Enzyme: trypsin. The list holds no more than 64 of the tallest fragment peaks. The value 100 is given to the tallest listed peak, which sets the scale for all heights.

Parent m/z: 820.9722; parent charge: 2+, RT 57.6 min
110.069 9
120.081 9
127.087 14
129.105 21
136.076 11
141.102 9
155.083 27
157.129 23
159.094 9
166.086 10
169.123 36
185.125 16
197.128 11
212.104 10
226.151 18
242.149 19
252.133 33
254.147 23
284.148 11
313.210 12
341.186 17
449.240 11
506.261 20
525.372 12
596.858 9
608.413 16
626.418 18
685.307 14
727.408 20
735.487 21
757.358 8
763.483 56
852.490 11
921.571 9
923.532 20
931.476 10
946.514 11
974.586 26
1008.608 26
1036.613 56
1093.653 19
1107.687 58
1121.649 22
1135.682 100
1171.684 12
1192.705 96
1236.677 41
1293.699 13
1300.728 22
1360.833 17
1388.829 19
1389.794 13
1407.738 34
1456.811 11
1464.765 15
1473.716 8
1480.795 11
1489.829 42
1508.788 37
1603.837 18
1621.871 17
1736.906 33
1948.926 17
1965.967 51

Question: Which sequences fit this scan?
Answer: ALGVETRPVLVGPVSF
How sure: firm

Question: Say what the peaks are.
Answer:
- F immonium, 120.081
- y1, 166.086
- b3, 242.149
- y4, 449.240
- y5, 506.261
- b12(2+), 596.858
- b7, 727.408
- b9, 923.532
- b10, 1036.613
- a11, 1107.687
- b11, 1135.682
- y11, 1171.684
- b12, 1192.705
- y12, 1300.728
- a14, 1360.833
- b14, 1388.829
- y14, 1456.811